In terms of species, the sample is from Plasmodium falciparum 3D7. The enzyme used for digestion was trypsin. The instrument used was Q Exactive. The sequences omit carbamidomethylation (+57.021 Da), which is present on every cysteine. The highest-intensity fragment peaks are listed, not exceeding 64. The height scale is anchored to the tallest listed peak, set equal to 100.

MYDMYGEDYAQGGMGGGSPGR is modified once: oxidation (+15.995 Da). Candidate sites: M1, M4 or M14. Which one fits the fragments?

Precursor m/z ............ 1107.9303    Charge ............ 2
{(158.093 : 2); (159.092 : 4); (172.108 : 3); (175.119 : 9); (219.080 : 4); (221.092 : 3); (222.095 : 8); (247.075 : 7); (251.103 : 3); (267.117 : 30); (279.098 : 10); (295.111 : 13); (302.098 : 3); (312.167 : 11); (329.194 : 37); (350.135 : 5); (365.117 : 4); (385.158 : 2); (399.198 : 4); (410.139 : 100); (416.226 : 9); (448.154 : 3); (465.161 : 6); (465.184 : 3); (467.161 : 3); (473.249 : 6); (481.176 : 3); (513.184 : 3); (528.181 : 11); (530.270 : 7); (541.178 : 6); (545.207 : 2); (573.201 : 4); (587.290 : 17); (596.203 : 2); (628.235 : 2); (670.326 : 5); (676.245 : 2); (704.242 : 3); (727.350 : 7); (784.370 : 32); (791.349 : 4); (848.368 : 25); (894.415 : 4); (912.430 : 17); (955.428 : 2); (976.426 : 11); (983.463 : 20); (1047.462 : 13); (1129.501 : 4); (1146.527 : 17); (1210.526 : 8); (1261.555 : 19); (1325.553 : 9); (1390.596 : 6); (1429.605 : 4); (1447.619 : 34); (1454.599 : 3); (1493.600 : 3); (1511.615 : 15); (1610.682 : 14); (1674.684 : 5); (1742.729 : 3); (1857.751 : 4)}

Ion(s) y10+ at 848.368, y12+ at 1047.462 and y16+ at 1511.615: match for M14, no match for M4. Fits M14, not M1: b3+ at 410.139, y10+ at 848.368 and y16+ at 1511.615. The modified residue is M14: MYDMYGEDYAQGGM[Oxidation]GGGSPGR.

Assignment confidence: confident
Identified fragments:
* 158.09 = y1-NH3+
* 175.12 = y1+
* 219.08 = int. DM-CO
* 221.09 = int. YG
* 247.08 = int. DM
* 251.10 = int. YD-CO
* 267.12 = a2+
* 279.10 = int. YD
* 295.11 = b2+
* 302.10 = int. GED
* 312.17 = y3-NH3+
* 329.19 = y3+
* 350.14 = int. YGE
* 399.20 = y4-NH3+
* 410.14 = b3+
* 416.23 = y4+
* 465.16 = int. YGED
* 467.16 = int. DMYG
* 473.25 = y5+
* 481.18 = int. MYGE
* 513.18 = a4+
* 530.27 = y6+
* 541.18 = b4+
* 573.20 = int. YDMY
* 587.29 = y7+
* 670.33 = y8-CH4SO+
* 676.25 = a5+
* 704.24 = b5+
* 727.35 = y9-CH4SO+
* 784.37 = y10-CH4SO+
* 791.35 = y9+
* 848.37 = y10+
* 912.43 = y11-CH4SO+
* 976.43 = y11+
* 983.46 = y12-CH4SO+
* 1047.46 = y12+
* 1146.53 = y13-CH4SO+
* 1210.53 = y13+
* 1261.56 = y14-CH4SO+
* 1325.55 = y14+
* 1390.60 = y15-CH4SO+
* 1447.62 = y16-CH4SO+
* 1454.60 = y15+
* 1493.60 = y16-H2O+
* 1511.62 = y16+
* 1610.68 = y17-CH4SO+
* 1674.68 = y17+